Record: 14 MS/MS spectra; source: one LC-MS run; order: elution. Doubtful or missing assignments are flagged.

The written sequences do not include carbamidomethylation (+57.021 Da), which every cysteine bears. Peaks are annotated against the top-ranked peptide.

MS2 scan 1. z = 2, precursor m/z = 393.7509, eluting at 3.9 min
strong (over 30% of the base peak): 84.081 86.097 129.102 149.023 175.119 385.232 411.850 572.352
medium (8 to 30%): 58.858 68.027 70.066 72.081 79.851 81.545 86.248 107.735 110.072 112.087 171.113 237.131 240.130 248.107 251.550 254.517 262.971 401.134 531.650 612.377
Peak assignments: none
Rank 1: no peptide assigned

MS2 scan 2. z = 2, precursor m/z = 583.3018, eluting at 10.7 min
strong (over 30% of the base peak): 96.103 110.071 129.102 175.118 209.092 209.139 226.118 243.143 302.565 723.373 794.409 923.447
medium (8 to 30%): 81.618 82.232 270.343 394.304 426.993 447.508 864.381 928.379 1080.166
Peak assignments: y(1) (175.118), y(6) (723.373), y(7) (794.409), y(8) (923.447), b(2) (243.143), b(2)-17 (226.118)
Rank 1: NKEAYSINAR
Estimated confidence: 0.90
Runners-up: none close
Formula: C49H80N16O17
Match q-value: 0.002
From protein: NAD-specific glutamate dehydrogenase (ASPBRDRAFT_51188, A0A1L9UUL6)
Protein's organism: Aspergillus brasiliensis

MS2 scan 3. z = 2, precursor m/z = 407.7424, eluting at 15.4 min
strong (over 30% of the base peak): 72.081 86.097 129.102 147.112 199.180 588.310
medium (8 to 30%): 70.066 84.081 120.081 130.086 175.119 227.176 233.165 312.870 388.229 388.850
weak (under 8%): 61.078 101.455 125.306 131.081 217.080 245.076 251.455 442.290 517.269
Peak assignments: y(1) (175.119), y(4) (388.229), y(5) (517.269), y(6) (588.310), b(2) (227.176), a(2) (199.180), imm. L/I (86.097)
Rank 1: ILAEAAAR
Estimated confidence: 0.80
Runners-up: none close

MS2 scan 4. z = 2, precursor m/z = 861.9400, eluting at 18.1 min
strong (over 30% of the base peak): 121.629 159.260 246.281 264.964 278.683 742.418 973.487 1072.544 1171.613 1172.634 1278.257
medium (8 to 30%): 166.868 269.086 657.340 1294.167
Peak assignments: y(7) (742.418), y(9) (973.487), y(10) (1072.544), y(11) (1171.613)
Rank 1: DGKNHVVACPTAANLR
Estimated confidence: 0.90
Runners-up: none close
Formula: C71H119N25O23S
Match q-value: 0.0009
From protein: Antifungal protein (ASPBRDRAFT_41941, A0A1L9UKQ3)
Protein's organism: Aspergillus brasiliensis

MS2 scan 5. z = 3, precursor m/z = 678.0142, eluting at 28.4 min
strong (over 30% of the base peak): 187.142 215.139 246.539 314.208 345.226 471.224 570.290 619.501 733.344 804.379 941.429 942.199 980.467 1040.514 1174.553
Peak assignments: y(8) (980.467), y(10) (1174.553), b(10)^2 (570.290)
Rank 1: KM[+15.9949]VIEIQGHSDYQQAIR
Estimated confidence: 0.30
Runners-up: none close
Probable second peptide in the scan: TLVVHAGTDDLGR (2+), giving b(2) (215.139), b(3) (314.208), y(3) (345.226), y(7) (733.344), y(8) (804.379), y(10) (1040.514)

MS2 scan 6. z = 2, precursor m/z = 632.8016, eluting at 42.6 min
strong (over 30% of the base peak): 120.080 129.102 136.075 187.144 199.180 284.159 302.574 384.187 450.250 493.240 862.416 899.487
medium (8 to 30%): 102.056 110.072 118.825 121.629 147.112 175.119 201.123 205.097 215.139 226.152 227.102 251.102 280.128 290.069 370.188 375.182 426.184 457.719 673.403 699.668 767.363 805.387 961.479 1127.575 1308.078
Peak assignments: none
Rank 1: none found

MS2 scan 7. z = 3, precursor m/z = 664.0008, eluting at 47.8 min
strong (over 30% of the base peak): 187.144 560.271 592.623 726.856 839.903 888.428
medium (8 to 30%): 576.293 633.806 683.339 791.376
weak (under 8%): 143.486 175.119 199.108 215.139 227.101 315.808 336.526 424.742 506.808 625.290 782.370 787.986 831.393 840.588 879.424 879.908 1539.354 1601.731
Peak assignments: none
Rank 1: unassigned

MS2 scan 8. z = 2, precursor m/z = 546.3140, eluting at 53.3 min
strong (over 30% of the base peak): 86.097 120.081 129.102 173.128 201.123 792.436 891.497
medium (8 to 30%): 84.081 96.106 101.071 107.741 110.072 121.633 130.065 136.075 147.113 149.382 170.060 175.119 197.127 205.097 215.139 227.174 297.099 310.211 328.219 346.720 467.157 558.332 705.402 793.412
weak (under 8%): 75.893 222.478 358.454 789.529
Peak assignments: y(1) (175.119), y(5) (558.332), y(6) (705.402), y(7) (792.436), y(8) (891.497), b(2) (201.123), a(2) (173.128), imm. L/I (86.097), imm. Q (101.071), imm. F (120.081)
Rank 1: SIVSFQAALR
Estimated confidence: 0.90
Runners-up: none close
Formula: C49H82N14O14
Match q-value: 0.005
From protein: Translation repressor/antiviral protein Ski3 (ASPBRDRAFT_30438, A0A1L9UK95)
Protein's organism: Aspergillus brasiliensis

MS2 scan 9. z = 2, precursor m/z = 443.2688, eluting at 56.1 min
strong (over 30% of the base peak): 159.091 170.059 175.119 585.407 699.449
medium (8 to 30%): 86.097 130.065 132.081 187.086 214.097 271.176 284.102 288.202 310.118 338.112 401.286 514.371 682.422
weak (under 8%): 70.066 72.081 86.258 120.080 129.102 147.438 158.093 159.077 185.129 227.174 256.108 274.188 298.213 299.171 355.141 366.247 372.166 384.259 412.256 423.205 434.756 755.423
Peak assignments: none
Rank 1: unidentified

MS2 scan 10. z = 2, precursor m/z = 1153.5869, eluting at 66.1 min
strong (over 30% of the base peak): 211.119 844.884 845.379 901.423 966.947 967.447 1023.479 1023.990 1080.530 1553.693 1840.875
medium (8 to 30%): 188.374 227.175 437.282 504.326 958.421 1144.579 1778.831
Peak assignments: none
Rank 1: no reliable match

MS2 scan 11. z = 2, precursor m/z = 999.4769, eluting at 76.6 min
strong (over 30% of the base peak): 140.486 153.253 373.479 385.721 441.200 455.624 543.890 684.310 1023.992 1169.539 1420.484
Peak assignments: y(6) (684.310), y(10) (1169.539), b(4)-18 (441.200)
Rank 1: DLETIASVDLQEGYAAM[+15.9949]R
Estimated confidence: 0.60
Runners-up: none close

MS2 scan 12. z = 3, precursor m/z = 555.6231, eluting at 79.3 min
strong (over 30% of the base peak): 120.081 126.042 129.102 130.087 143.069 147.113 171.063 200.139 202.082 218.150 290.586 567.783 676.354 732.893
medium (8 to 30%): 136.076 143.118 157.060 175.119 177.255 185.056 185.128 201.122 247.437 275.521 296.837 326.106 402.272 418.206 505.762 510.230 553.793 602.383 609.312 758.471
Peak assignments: none
Rank 1: not identified

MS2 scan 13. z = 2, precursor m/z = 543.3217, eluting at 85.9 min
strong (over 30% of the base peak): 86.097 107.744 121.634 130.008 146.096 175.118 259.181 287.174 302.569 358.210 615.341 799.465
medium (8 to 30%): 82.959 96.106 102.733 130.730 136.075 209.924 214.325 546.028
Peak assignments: none
Rank 1: unidentified

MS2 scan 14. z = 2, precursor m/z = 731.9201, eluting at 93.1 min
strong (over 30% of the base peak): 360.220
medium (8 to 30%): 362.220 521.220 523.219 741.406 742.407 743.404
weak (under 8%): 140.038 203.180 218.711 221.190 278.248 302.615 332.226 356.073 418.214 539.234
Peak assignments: none
Rank 1: none found

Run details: This sample is of Aspergillus brasiliensis CBS 101740 origin. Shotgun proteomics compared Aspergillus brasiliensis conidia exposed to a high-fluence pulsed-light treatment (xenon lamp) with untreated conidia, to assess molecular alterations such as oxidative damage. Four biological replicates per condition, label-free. Experimental condition: strain: CBS 101740; material: conidia; treatment: untreated control; dose: 0 J/cm2. Proteolysis: trypsin. The peptides were measured on Q Exactive HF.